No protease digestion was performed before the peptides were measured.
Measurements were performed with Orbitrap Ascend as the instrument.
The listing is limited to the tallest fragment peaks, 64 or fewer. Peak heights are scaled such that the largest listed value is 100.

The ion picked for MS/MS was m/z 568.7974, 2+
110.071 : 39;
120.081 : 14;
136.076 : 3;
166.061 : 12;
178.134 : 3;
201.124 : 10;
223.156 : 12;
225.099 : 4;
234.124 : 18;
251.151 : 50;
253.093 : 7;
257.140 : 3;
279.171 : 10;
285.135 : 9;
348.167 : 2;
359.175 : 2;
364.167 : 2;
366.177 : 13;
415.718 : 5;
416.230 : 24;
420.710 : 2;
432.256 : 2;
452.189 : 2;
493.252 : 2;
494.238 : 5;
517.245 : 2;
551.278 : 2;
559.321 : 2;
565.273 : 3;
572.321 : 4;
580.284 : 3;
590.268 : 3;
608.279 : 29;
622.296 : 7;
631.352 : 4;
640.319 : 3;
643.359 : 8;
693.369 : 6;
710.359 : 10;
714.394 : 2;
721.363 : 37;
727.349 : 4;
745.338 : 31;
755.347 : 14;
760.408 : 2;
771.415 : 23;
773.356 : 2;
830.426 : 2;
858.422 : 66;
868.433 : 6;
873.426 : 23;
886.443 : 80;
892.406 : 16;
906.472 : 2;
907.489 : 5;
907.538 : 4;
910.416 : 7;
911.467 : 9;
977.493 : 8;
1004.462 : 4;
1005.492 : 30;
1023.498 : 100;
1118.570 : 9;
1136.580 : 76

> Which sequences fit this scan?
IHDGAAGVHFI 0.99

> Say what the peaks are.
y10 at 1023.498, y9 at 886.443, precursor at 1136.580, b9 at 858.422, b2 at 251.151, Imm-H at 110.071, b8 at 721.363, b10 at 1005.492, y3 at 416.230, y8 at 771.415, Imm-F at 120.081, b3 at 366.177, a2 at 223.156, y2 at 279.171, HF internal at 285.135, a10 at 977.493, y6 at 643.359, b7 at 622.296, HD internal at 253.093, y9-H2O at 868.433, a8 at 693.369, b5 at 494.238, HD-CO internal at 225.099, y5 at 572.321, HF-CO internal at 257.140, b6 at 565.273, a9 at 830.426, b9-H2O++ at 420.710, b3-H2O at 348.167, y7 at 714.394

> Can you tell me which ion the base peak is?
Peak m/z 1023.498 -> y10: the last 10 residues (HDGAAGVHFI), charge 1+.

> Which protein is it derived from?
Heterogeneous nuclear ribonucleoprotein F (HNRNPF, P52597), residues 36 to 46.

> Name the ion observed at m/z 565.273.
m/z 565.273 is b6: the first 6 residues (IHDGAA), charge 1+.